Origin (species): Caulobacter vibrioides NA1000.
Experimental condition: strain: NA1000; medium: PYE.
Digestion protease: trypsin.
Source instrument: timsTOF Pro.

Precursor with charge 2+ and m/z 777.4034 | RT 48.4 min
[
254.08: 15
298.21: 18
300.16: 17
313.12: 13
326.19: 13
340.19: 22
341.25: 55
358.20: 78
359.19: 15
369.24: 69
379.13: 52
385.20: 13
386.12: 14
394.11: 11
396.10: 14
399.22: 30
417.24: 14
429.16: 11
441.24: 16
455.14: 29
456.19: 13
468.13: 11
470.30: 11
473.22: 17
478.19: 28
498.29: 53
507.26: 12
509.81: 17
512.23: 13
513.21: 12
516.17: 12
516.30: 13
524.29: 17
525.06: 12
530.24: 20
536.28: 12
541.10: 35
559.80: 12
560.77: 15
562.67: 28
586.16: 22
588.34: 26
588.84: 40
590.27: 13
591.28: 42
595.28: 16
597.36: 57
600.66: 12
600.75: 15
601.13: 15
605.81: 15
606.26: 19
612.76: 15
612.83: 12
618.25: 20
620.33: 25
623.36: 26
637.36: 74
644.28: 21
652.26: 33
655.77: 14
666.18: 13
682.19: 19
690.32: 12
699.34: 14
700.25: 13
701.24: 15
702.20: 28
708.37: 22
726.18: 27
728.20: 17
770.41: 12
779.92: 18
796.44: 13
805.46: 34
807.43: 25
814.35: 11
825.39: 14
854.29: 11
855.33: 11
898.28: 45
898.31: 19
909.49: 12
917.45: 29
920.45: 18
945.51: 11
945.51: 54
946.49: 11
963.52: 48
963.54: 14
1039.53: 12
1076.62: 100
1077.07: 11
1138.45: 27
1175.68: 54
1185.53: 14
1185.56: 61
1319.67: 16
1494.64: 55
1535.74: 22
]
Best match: VVGLPGNPASALVC(+57.02)AE (prob. 90%)
Modifications: carbamidomethylation on C14
Formula: C67H112N18O22S
Calculated monoisotopic mass: 1552.7919 Da
Mass error: +0.2 ppm
Explained intensity: 31%
Backbone bonds with an ion: 6 of 15
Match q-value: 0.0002
Organism: Caulobacter vibrioides
Precursor neutral mass: 1552.792 Da
Order not fixed by the main ion series: V1-L4, P5-N7, P8-A9, S10-A11, C14-E16
Peaks accounted for: y3+ (379.13), y4+ (478.19), y5+ (591.28), y9+ (917.45), y12+ (1185.56), b4+ (369.24), b7+ (637.36), b9+ (805.46), b11+ (963.52), b12+ (1076.62), b13+ (1175.68), b7-NH3+ (620.33), b11-H2O+ (945.51), b11-NH3+ (946.49), a4+ (341.25)